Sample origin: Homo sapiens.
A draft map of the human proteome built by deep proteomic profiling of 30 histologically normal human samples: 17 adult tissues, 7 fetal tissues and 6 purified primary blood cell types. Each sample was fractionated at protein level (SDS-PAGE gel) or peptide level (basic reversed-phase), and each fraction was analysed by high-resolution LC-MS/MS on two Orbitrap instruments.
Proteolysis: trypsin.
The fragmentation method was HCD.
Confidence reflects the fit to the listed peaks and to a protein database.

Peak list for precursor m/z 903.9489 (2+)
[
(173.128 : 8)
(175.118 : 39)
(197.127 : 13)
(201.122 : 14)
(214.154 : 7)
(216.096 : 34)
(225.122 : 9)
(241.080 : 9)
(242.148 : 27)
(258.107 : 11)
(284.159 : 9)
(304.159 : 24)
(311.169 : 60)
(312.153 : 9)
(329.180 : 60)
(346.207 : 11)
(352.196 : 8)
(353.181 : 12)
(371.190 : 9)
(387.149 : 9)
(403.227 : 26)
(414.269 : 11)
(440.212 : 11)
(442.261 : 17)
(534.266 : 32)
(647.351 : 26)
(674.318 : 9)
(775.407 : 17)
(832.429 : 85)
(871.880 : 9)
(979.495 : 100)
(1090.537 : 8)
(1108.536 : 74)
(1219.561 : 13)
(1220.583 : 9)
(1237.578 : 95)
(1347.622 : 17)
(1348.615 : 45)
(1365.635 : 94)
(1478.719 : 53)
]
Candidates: {"LSQLQEEFGQLMVER": "90%"}
Modifications: none
Monoisotopic mass: 1805.8982 Da
Error: -8.3 ppm
Bond coverage: 13 of 14
Source protein: Coiled-coil domain-containing protein 141 (CCDC141, Q6ZP82)
Protein's organism: Homo sapiens
Measured neutral mass: 1805.883 Da
Peak assignments: 979.50 [y8], 1237.58 [y10], 1365.64 [y11], 832.43 [y7], 1108.54 [y9], 329.18 [b3], 311.17 [b3-H2O], 1478.72 [y12], 1348.62 [y11-NH3], 175.12 [y1], 216.10 [int SQ], 534.27 [y4], 242.15 [int QL], 403.23 [y3], 647.35 [y5], 304.16 [y2], 442.26 [b4], 1347.62 [y11-H2O], 775.41 [y6], 201.12 [b2], 1219.56 [y10-H2O], 353.18 [int LQE-H2O], 258.11 [int QE], 414.27 [a4], 387.15 [int QEE], 674.32 [y11-H2O 2+], 371.19 [int LQE], 312.15 [b3-NH3], 173.13 [a2], 214.15 [int QL-CO]